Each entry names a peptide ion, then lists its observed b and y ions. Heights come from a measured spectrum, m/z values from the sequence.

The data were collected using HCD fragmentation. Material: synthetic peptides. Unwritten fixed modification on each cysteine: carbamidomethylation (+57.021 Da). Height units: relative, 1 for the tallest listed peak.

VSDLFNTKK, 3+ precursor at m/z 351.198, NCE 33
637.367 / 1.000 = y5
490.298 / 0.580 = y4
275.208 / 0.440 = y2
147.113 / 0.430 = y1
376.255 / 0.370 = y3
750.451 / 0.310 = y6
187.108 / 0.100 = b2
302.135 / 0.100 = b3
865.478 / 0.090 = y7
375.729 / 0.080 = y6^2
319.187 / 0.040 = y5^2
433.243 / 0.030 = y7^2
562.287 / 0.020 = b5

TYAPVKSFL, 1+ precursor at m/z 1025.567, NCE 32
690.419 / 1.000 = y6
494.297 / 0.930 = y4
747.404 / 0.410 = b7
336.155 / 0.380 = b3
265.118 / 0.350 = b2
761.456 / 0.320 = y7
433.208 / 0.300 = b4
532.277 / 0.180 = b5
894.472 / 0.160 = b8
279.170 / 0.060 = y2
593.366 / 0.060 = y5
660.372 / 0.060 = b6
366.202 / 0.020 = y3
924.519 / 0.020 = y8

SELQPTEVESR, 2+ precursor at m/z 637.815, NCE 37
817.405 / 1.000 = y7
217.082 / 0.570 = b2
262.151 / 0.150 = y2
330.166 / 0.120 = b3
490.262 / 0.100 = y4
720.352 / 0.080 = y6
945.464 / 0.070 = y8
175.119 / 0.050 = y1
391.194 / 0.050 = y3
409.206 / 0.050 = y7^2
619.305 / 0.050 = y5
1058.548 / 0.040 = y9

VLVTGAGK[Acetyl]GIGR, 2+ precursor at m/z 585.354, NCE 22
858.479 / 1.000 = y9
479.277 / 0.910 = y10^2
213.160 / 0.740 = b2
757.432 / 0.660 = y8
957.548 / 0.630 = y10
629.373 / 0.390 = y6
312.228 / 0.350 = b3
232.140 / 0.220 = y2
413.276 / 0.210 = b4
402.246 / 0.200 = y4
429.743 / 0.200 = y9^2
700.410 / 0.200 = y7
541.334 / 0.160 = b6
938.567 / 0.140 = b10
768.461 / 0.120 = b8
535.819 / 0.110 = y11^2
175.119 / 0.060 = y1
572.352 / 0.060 = y5
825.483 / 0.040 = b9
995.588 / 0.040 = b11
598.356 / 0.030 = b7
379.219 / 0.020 = y8^2
345.224 / 0.010 = y3
1070.632 / 0.010 = y11

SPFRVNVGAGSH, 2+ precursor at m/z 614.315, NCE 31
156.077 / 1.000 = y1
1072.553 / 0.548 = b11
985.521 / 0.258 = b10
243.109 / 0.226 = y2
300.130 / 0.194 = y3
928.500 / 0.194 = b9
428.189 / 0.161 = y5
570.799 / 0.097 = y11^2
800.441 / 0.097 = b7
857.463 / 0.097 = b8
371.167 / 0.065 = y4
488.262 / 0.065 = b4
527.257 / 0.065 = y6
701.373 / 0.065 = b6
1043.538 / 0.065 = y10
185.092 / 0.032 = b2
641.300 / 0.032 = y7
740.369 / 0.032 = y8

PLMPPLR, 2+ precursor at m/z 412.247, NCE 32
482.309 / 1.000 = y4
613.349 / 0.790 = y5
211.144 / 0.700 = b2
726.433 / 0.360 = y6
175.119 / 0.180 = y1
241.658 / 0.100 = y4^2
385.256 / 0.090 = y3
342.185 / 0.030 = b3
439.237 / 0.010 = b4